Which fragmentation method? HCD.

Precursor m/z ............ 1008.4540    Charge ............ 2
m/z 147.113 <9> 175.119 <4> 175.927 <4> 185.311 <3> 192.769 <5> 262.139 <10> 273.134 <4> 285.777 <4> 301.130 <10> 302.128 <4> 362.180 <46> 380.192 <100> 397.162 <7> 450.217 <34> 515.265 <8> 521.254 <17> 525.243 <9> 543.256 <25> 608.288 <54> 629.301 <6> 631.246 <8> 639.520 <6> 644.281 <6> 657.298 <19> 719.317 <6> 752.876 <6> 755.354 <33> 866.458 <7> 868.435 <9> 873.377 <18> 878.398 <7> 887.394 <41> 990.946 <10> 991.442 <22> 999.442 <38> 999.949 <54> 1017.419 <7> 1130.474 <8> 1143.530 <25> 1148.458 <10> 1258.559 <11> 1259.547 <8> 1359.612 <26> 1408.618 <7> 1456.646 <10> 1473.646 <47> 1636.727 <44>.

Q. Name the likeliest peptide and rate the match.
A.
- ELHYNTDGSMLFSASTDK, 99%

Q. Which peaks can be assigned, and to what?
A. y1 (147.113); y2 (262.139); y4 (450.217); y5 (521.254); y6 (608.288); y7 (755.354); y8 (868.435); y11 (1143.530); y12 (1258.559); y13 (1359.612); y14 (1473.646); y15 (1636.727); y16^2+ (887.394); b3 (380.192); b4 (543.256); b5 (657.298); b7 (873.377); b9 (1017.419); b10 (1148.458); b12 (1408.618); b3-H2O (362.180); b4-H2O (525.243); a5 (629.301); parent-H2O^2+ (999.442); parent-NH3^2+ (999.949); HY-CO internal (273.134); HY internal (301.130)

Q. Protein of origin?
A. U5 small nuclear ribonucleoprotein 40 kDa protein (SNRNP40, Q96DI7), residues 114 to 131.

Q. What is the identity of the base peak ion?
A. m/z 380.192 = b3; the first 3 residues (ELH), charge 1+.

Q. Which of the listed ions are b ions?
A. b3, b4, b5, b7, b9, b10 and b12.